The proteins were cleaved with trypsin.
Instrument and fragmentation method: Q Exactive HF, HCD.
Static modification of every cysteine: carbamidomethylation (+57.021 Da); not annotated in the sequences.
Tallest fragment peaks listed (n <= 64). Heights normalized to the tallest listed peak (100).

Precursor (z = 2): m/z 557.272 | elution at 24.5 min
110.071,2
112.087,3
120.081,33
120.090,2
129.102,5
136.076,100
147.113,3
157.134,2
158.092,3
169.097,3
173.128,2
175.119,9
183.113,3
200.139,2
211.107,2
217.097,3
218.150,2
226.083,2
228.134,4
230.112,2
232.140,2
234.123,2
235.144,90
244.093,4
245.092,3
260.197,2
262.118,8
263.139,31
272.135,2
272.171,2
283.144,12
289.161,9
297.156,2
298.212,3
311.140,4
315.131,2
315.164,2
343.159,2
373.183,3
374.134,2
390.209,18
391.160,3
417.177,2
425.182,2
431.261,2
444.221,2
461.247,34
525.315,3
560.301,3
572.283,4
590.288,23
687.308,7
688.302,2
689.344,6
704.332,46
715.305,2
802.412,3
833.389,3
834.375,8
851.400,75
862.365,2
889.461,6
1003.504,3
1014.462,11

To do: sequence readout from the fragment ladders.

The precursor, m/z 557.272 with charge state 2+, has neutral mass 1112.529 Da.

Stepping through the y ions from the C-terminus, beginning from water plus a proton (19.018):
y1 175.119: +156.101 = R
y2 232.140: +57.021 = G
y3 289.161: +57.021 = G
y4 390.209: +101.048 = T
y5 461.247: +71.038 = A
y6 590.288: +129.041 = E
y7 704.332: +114.044 = N
y8 851.400: +147.068 = F
y9 1014.462: +163.062 = Y
What is left from the last y ion to MH+: 99.07 = V

It matches VYFNEATGGR, which is 1112.525 Da by calculation.

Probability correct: 99%
Assignments: 112.087 [imm(R-NH3)], 120.081 [imm(F)], 136.076 [imm(Y)], 158.092 [y1-NH3], 175.119 [y1], 226.083 [NE-H2O internal], 230.112 [ATG internal], 232.140 [y2], 234.123 [FN-CO internal], 235.144 [a2], 244.093 [NE internal], 262.118 [FN internal], 263.139 [b2], 272.135 [y3-NH3], 283.144 [YF-CO internal], 289.161 [y3], 311.140 [YF internal], 315.131 [NEA internal], 373.183 [y4-NH3], 390.209 [y4], 391.160 [FNE internal], 425.182 [YFN internal], 444.221 [y5-NH3], 461.247 [y5], 572.283 [y6-H2O], 590.288 [y6], 687.308 [y7-NH3], 704.332 [y7], 833.389 [y8-H2O], 834.375 [y8-NH3], 851.400 [y8], 1014.462 [y9]